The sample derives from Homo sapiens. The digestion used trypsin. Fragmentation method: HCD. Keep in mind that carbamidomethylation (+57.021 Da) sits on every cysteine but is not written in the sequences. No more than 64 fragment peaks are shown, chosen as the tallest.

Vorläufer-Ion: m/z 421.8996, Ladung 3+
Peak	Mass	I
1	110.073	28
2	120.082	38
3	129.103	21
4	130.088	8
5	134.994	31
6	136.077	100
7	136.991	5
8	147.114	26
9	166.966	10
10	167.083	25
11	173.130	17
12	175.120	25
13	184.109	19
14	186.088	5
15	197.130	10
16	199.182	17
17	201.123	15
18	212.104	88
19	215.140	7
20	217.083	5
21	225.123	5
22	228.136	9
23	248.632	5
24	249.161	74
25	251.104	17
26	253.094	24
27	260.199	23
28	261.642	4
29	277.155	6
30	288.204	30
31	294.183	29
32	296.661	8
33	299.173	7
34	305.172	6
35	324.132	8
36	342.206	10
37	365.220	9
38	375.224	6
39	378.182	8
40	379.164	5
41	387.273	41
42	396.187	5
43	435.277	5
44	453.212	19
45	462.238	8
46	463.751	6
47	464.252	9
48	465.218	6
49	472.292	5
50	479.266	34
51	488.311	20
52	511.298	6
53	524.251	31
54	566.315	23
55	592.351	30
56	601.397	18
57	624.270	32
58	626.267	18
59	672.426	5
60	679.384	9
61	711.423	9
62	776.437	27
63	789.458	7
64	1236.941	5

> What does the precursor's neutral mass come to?
From (m/z − 1.00728) × 3 we get 1262.677 Da.

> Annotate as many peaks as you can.
F immonium at 120.08, y1-H2O at 129.10, y1-NH3 at 130.09, Y immonium at 136.08, y1 at 147.11, a2 at 249.16, b2 at 277.16, y2 at 294.18, internal-LNA at 299.17, y3 at 365.22, y4-NH3 at 462.24, y4 at 479.27, y5 at 592.35, y6 at 679.38, y7 at 776.44

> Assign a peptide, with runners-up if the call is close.
YLPNPSLNAFK (prob. 99%)

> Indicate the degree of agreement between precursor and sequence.
Referenced to the computed m/z of 421.8959, the error is +8.7 ppm.

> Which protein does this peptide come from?
Cytochrome P450 1A1 (CYP1A1, P04798), residues 242 to 252.

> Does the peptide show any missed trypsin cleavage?
No, none.